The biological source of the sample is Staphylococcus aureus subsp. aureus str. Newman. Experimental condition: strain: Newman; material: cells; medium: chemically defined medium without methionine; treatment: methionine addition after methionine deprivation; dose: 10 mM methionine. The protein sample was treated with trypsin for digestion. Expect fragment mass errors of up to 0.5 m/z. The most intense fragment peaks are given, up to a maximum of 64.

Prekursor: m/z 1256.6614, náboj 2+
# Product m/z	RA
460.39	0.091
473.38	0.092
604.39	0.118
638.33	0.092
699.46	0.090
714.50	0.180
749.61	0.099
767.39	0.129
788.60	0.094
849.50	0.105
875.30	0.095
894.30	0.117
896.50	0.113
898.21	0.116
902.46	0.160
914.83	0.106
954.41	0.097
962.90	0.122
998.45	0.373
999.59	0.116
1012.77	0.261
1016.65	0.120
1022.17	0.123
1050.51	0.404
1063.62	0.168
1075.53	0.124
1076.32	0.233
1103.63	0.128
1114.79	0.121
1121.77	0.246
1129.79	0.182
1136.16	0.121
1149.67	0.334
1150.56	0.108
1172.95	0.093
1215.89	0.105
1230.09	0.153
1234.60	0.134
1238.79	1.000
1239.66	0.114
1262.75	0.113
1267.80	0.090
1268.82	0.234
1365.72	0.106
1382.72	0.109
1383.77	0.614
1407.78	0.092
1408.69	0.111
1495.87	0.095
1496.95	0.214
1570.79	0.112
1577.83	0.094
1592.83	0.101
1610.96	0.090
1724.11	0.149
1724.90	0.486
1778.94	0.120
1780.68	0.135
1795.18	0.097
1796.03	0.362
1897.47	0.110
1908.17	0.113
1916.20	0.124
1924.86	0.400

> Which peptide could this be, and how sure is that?
1) TLFLLEANNLDFASTK(+8)EELEAK(+8) 99%

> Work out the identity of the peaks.
1050.51 [y9], 1121.77 [y10 +A], 1268.82 [y11 +F], 1383.77 [y12 +D], 1496.95 [y13 +L], 1610.96 [y14 +N], 1724.90 [y15 +N], 1796.03 [y16 +A], 1924.86 [y17 +E], 1076.32 [y19^2 +LL], 1149.67 [y20^2 +F], 788.60 [b7], 902.46 [b8 +N], 1016.65 [b9 +N], 1129.79 [b10 +L], 894.30 [b16^2], 1916.20 [b17 +E], 1103.63 [y10-18], 1365.72 [y12-18], 1778.94 [y16-17], 699.46 [b6-18]